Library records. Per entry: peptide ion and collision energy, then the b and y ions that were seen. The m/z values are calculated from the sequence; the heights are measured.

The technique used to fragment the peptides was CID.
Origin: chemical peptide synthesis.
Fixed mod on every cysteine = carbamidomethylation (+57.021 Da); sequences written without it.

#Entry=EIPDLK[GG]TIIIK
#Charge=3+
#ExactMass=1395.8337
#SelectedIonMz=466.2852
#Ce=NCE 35
   Ion m/z  Abundance Annotation
--------------------------------
   147.113          2       y(1)
   243.134          5       b(2)
   243.686          1     y(4)++
   260.197          4       y(2)
   294.210          4     y(5)++
   373.281         34       y(3)
   415.279         18     y(6)++
   471.821          3     y(7)++
   486.365          7       y(4)
   529.334          9     y(8)++
   568.298         12       b(5)
   569.329          4     b(9)++
   577.861        100     y(9)++
   587.413         18       y(5)
//

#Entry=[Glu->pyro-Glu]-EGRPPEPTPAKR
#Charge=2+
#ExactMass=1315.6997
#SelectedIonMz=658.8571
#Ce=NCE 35
   Ion m/z  Abundance Annotation
--------------------------------
   303.214          6       y(2)
   324.659          8     b(6)++
   325.162         51       b(3)
   374.251          1       y(3)
   422.215          1       b(4)
   448.253          2     y(8)++
   471.304         12       y(4)
   472.235          3     b(9)++
   496.780         18     y(9)++
   519.267          2       b(5)
   571.801          2    b(11)++
   572.352          2       y(5)
   574.830          5    y(10)++
   603.341          1    y(11)++
   648.310         53       b(6)
   669.404         74       y(6)
   745.363          1       b(7)
   798.447          3       y(7)
   846.410         18       b(8)
   895.500          8       y(8)
   992.552         89       y(9)
  1014.500         16      b(10)
  1142.595        100      b(11)
//

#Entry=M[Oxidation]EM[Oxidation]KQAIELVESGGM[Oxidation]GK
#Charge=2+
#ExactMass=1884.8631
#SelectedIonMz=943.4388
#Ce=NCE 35
   Ion m/z  Abundance Annotation
--------------------------------
   465.213         17       y(5)
   552.216         83       b(4)
   681.287        100       y(7)
   751.311         17       b(6)
   780.356         50       y(8)
   805.400         67    y(15)++
   841.875         17    b(15)++
   864.395         50       b(7)
   869.921         33    y(16)++
   870.386         50    b(16)++
   893.440        100       y(9)
   993.438         33       b(8)
  1022.482        100      y(10)
  1106.522         33       b(9)
  1135.566         33      y(11)
  1205.590         50      b(10)
  1206.604         67      y(12)
  1334.633         67      b(11)
  1462.757         17      y(14)
//